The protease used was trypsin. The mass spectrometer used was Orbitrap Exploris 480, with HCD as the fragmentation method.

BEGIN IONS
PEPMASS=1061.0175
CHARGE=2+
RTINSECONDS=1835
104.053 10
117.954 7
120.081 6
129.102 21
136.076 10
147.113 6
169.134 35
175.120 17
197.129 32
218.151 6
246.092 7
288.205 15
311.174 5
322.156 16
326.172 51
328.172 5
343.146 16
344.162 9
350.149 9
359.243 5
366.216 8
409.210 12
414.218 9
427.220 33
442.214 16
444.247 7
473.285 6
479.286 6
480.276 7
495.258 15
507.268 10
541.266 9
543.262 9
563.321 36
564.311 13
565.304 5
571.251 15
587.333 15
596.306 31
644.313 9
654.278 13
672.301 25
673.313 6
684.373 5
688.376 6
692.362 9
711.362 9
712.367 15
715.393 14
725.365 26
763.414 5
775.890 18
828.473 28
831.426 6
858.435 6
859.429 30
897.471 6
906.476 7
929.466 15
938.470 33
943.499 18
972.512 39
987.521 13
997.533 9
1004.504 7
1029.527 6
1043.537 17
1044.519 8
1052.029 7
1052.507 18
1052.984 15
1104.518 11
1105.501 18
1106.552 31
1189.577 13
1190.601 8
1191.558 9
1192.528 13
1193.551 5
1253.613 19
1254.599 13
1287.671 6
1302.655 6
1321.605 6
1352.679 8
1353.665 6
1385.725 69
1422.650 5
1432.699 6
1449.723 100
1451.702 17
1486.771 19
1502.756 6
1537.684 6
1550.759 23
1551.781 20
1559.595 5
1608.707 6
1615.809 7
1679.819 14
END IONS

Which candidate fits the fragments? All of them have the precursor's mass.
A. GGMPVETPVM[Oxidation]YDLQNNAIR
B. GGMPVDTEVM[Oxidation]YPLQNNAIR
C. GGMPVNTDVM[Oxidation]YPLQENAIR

Answer: A

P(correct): 0.99
Explained peaks:
104.053,imm M
136.076,imm Y
175.120,y1
246.092,b3
288.205,y2
326.172,PVE internal
328.172,MPV internal
343.146,b4
359.243,y3
414.218,a5
427.220,PVET internal
442.214,b5
473.285,y4
543.262,a6
571.251,b6
587.333,y5
644.313,a7
672.301,b7
715.393,y6
725.365,y12²⁺
775.890,y13²⁺
828.473,y7
906.476,y16-CH4SO²⁺
929.466,y16-H2O²⁺
938.470,y16²⁺
943.499,y8
1052.507,precursor-NH3²⁺
1106.552,y9
1253.613,y10
1352.679,y11
1385.725,y12-CH4SO
1432.699,y12-NH3
1449.723,y12
1486.771,y13-CH4SO
1550.759,y13
1615.809,y14-CH4SO
1679.819,y14